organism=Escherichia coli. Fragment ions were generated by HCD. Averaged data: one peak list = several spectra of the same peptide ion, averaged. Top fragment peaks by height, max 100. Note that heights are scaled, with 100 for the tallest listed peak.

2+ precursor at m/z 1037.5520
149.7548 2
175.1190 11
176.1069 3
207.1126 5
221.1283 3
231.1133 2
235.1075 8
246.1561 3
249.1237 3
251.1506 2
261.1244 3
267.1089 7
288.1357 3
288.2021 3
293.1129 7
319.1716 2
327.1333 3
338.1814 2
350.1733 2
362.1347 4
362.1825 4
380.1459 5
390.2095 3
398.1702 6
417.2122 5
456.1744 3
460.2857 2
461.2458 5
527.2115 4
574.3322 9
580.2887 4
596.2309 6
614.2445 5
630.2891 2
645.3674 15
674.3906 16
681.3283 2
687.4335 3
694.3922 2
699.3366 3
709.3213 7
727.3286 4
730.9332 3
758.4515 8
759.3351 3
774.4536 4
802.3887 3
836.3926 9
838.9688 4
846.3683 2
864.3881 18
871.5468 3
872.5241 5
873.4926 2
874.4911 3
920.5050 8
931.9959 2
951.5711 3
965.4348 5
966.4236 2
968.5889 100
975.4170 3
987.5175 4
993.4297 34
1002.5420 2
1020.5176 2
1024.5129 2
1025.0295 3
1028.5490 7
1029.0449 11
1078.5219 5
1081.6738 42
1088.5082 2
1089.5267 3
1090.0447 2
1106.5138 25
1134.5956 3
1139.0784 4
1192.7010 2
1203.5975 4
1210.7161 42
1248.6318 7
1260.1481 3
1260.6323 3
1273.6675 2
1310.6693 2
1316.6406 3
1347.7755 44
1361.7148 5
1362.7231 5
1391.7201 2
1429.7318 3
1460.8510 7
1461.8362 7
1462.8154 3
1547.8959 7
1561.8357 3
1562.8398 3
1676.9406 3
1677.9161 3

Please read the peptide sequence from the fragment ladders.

Neutral precursor mass: 2073.089 Da, from m/z 1037.5520 at charge 2+.

The y series goes from the C-terminus, and its starting value is water plus a proton (19.018):
y1 175.1190: +156.1012 = R
y2 246.1561: +71.0371 = A
y4 460.2857: +214.1296 = a mass that would fit L/I + T
y5 574.3322: +114.0465 = N
y6 645.3674: +71.0352 = A
y7 758.4515: +113.0841 = L/I
y9 968.5889: +210.1374 = a mass that would fit L/I + P
y10 1081.6738: +113.0849 = L/I
y11 1210.7161: +129.0423 = E
y12 1347.7755: +137.0594 = H
y13 1460.8510: +113.0755 = L/I
y14 1547.8959: +87.0449 = S
y15 1676.9406: +129.0447 = E
The last y ion falls 397.16 short of MH+, which corresponds to a gap, not read here

Starting from a proton (1.007), the b series reads from the N-terminus:
b2 235.1075: +234.1002 = a mass that would fit A + Y, or F + S, or H + P
b3 398.1702: +163.0627 = Y
b4 527.2115: +129.0413 = E
b5 614.2445: +87.0330 = S
b6 727.3286: +113.0841 = L/I
b7 864.3881: +137.0595 = H
b8 993.4297: +129.0416 = E
b9 1106.5138: +113.0841 = L/I
b11 1316.6406: +210.1268 = a mass that would fit L/I + P
b12 1429.7318: +113.0912 = L/I

These steps get as far as [234.1002 Da]YESLHEL[210.1268 Da]LAN[214.1296 Da]AR, leaving the gaps open. Leu and Ile weigh the same, so both are written L.

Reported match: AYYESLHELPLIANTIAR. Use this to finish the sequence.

Gap 234.1002 -> AY (234.100)
Gap 210.1268 -> PL (210.137)
Gap 214.1296 -> TI (214.132)
Peptide mass: 2073.089 Da (calculated).

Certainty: 0.99
Assignments:
m/z 175.1190: y1 +R
m/z 246.1561: y2 +A
m/z 460.2857: y4 +TI
m/z 574.3322: y5 +N
m/z 645.3674: y6 +A
m/z 758.4515: y7 +I
m/z 968.5889: y9 +PL
m/z 1081.6738: y10 +L
m/z 1210.7161: y11 +E
m/z 1347.7755: y12 +H
m/z 674.3906: y12^2
m/z 1460.8510: y13 +L
m/z 730.9332: y13^2
m/z 1547.8959: y14 +S
m/z 774.4536: y14^2
m/z 1676.9406: y15 +E
m/z 838.9688: y15^2
m/z 920.5050: y16^2 +Y
m/z 235.1075: b2 +AY
m/z 398.1702: b3 +Y
m/z 527.2115: b4 +E
m/z 614.2445: b5 +S
m/z 727.3286: b6 +L
m/z 864.3881: b7 +H
m/z 993.4297: b8 +E
m/z 1106.5138: b9 +L
m/z 1316.6406: b11 +PL
m/z 1429.7318: b12 +I
m/z 1192.7010: y11-H2O
m/z 596.2309: b5-H2O
m/z 709.3213: b6-H2O
m/z 975.4170: b8-H2O
m/z 1088.5082: b9-H2O
m/z 207.1126: a2
m/z 699.3366: a6
m/z 836.3926: a7
m/z 965.4348: a8
m/z 1078.5219: a9
m/z 1028.5490: precursor-H2O^2
m/z 1029.0449: precursor-NH3^2
m/z 251.1506: internal-LH
m/z 267.1089: internal-HE
m/z 293.1129: internal-YE
m/z 327.1333: internal-YY
m/z 338.1814: internal-SLH
m/z 362.1347: internal-YES-H2O
m/z 380.1459: internal-YES
m/z 456.1744: internal-YYE
m/z 966.4236: a8+i
m/z 1461.8362: y13+i
m/z 1462.8154: y13+2i
m/z 1677.9161: y15+i